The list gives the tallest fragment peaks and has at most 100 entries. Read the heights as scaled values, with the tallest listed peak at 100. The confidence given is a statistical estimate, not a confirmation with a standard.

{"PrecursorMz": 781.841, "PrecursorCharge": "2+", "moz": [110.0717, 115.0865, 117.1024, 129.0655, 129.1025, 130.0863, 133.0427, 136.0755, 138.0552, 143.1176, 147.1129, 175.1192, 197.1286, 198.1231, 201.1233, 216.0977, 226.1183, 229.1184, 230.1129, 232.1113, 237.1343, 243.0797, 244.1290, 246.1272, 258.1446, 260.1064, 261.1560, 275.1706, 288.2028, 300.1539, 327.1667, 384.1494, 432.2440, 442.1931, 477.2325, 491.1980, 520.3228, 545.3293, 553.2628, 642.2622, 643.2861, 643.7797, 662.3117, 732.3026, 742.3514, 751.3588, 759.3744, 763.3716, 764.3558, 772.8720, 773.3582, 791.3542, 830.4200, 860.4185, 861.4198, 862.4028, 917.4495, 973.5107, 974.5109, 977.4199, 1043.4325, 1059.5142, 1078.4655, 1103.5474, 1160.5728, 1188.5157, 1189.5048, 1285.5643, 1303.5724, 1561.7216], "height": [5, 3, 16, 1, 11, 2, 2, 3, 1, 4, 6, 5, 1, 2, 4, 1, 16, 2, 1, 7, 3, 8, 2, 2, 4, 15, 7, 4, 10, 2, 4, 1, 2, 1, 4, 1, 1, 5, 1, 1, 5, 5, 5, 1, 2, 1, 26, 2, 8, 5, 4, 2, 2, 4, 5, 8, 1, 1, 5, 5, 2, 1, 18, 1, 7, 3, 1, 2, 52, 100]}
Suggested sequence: VC[Carbamidomethyl]PQTDAENATDNK (99%)
Mods: carbamidomethylation on C2
Molecular formula: C61H99N19O27S
Bonds covered: 9 of 13
Source protein: Kinesin-like protein KIF21A (Kif21a, Q9QXL2)
Position in protein: 239-252
Organism: Mus musculus
Neutral mass: 1561.667 Da
Annotation:
y1-H2O+: 129.10
y1-NH3+: 130.09
imm. C(cam): 133.04
y1+: 147.11
a2+: 232.11
y2-NH3+: 244.13
b2+: 260.11
y2+: 261.16
PQT internal: 327.17
PQTD internal: 442.19
y4+: 477.23
y12-H2O++: 643.29
y12-NH3++: 643.78
y6+: 662.31
y13++: 732.30
y7+: 791.35
y9+: 977.42
y10+: 1078.47
y11-H2O+: 1188.52
y11-NH3+: 1189.50
y12-H2O+: 1285.56
y12+: 1303.57

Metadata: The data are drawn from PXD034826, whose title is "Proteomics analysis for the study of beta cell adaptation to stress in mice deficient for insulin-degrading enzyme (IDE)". Material from Mus musculus was analysed. Digestion: trypsin. MS instrument: timsTOF. The software merged each recognised isotope cluster into one peak at charge 1.